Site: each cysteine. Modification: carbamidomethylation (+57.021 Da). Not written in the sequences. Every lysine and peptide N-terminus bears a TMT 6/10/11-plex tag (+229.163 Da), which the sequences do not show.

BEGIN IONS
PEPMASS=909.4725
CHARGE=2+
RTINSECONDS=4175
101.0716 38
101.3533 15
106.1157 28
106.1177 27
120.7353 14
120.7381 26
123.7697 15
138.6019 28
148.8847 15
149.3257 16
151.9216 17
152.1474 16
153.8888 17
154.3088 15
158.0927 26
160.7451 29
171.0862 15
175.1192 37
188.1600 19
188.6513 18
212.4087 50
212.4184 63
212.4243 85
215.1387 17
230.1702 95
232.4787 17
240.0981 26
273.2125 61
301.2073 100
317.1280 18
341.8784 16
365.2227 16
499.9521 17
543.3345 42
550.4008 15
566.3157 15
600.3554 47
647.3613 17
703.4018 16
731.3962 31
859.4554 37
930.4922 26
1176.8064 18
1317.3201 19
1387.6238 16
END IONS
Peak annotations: Q immonium at 101.0716, y1-NH3 at 158.0927, y1 at 175.1192, intact tag at 230.1702, a1 at 273.2125, b1 at 301.2073, int GMQ at 317.1280, b3 at 543.3345, b4 at 600.3554, a5 at 703.4018, b5 at 731.3962, b6 at 859.4554, b7 at 930.4922, y12-NH3 at 1387.6238
Match: ALEGMQAIQSEQQR (0.99)
PTMs: only the fixed ones; Monoisotopic mass: 1816.9304 Da; Matched intensity: 45%; Bond coverage: 7 of 13; From protein: Claspin (Claspin, Q8IRB5); Species: Drosophila melanogaster; Precursor neutral mass: 1816.930 Da; Residues the ladder does not order: L2-E3, I8-Q13

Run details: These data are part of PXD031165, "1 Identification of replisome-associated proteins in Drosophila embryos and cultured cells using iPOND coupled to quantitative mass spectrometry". The biological source of the sample is Drosophila melanogaster. Recorded for this sample: material: whole embryos; time: 3-5 h after egg laying (post-MZT); extract: iPOND streptavidin pull-down of EdU-labelled nascent chromatin; multiplexed conditions: EdU pulse and thymidine chase replicates. The digesting enzyme was trypsin. Dissociation method: HCD.